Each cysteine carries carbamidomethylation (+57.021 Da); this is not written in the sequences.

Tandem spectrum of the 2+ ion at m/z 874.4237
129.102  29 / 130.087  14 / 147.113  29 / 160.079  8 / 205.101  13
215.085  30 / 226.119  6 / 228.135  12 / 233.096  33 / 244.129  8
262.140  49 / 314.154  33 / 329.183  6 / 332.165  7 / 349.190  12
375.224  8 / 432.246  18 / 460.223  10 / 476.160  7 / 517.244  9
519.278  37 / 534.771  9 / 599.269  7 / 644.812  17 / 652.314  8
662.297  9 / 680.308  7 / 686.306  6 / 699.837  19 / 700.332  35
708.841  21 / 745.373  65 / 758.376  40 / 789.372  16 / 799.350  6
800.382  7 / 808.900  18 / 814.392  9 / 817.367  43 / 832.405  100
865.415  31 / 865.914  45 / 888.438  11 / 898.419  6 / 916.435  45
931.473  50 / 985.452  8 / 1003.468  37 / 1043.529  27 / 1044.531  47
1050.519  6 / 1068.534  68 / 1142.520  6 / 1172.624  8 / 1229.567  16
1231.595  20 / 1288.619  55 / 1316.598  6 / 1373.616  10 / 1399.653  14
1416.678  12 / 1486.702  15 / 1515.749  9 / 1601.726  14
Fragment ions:
m/z 147.113: y1 +K
m/z 262.140: y2 +D
m/z 375.224: y3 +L
m/z 432.246: y4 +G
m/z 519.278: y5 +S
m/z 745.373: y7 +PE
m/z 832.405: y8 +S
m/z 931.473: y9 +V
m/z 1068.534: y10 +H
m/z 534.771: y10(2+)
m/z 1231.595: y11 +Y
m/z 1288.619: y12 +G
m/z 644.812: y12(2+)
m/z 1416.678: y13 +Q
m/z 708.841: y13(2+)
m/z 1515.749: y14 +V
m/z 758.376: y14(2+)
m/z 808.900: y15(2+) +T
m/z 233.096: b2 +MT
m/z 332.165: b3 +V
m/z 460.223: b4 +Q
m/z 517.244: b5 +G
m/z 680.308: b6 +Y
m/z 817.367: b7 +H
m/z 916.435: b8 +V
m/z 1003.468: b9 +S
m/z 1229.567: b11 +PE
m/z 1316.598: b12 +S
m/z 1373.616: b13 +G
m/z 1486.702: b14 +L
m/z 1601.726: b15 +D
m/z 129.102: y1-H2O
m/z 130.087: y1-NH3
m/z 244.129: y2-H2O
m/z 814.392: y8-H2O
m/z 1050.519: y10-H2O
m/z 1399.653: y13-NH3
m/z 699.837: y13-H2O(2+)
m/z 700.332: y13-NH3(2+)
m/z 800.382: y15-NH3(2+)
m/z 215.085: b2-H2O
m/z 314.154: b3-H2O
m/z 662.297: b6-H2O
m/z 799.350: b7-H2O
m/z 898.419: b8-H2O
m/z 985.452: b9-H2O
m/z 205.101: a2
m/z 652.314: a6
m/z 789.372: a7
m/z 888.438: a8
m/z 865.415: parent-H2O(2+)
m/z 865.914: parent-NH3(2+)
m/z 228.135: internal VQ
m/z 329.183: internal TVQ
m/z 599.269: internal PESGLD
Candidate: MTVQGYHVSPESGLDK
Match confidence: almost certain
Modifications: none; Formula: C75H118N20O26S; Calculated monoisotopic mass: 1746.8247 Da; Precursor mass error: +4.7 ppm; Intensity explained: 91%; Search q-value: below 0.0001; Protein: Killer protein of pyocin s3 (GPY51_13220, A0A6L9JLV3); Measured neutral mass: 1746.833 Da

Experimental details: Organism(s): Photorhabdus laumondii. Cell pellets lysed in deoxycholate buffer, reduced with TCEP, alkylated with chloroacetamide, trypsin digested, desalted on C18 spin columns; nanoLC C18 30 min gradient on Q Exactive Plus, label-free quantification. Proteolysis was carried out with trypsin.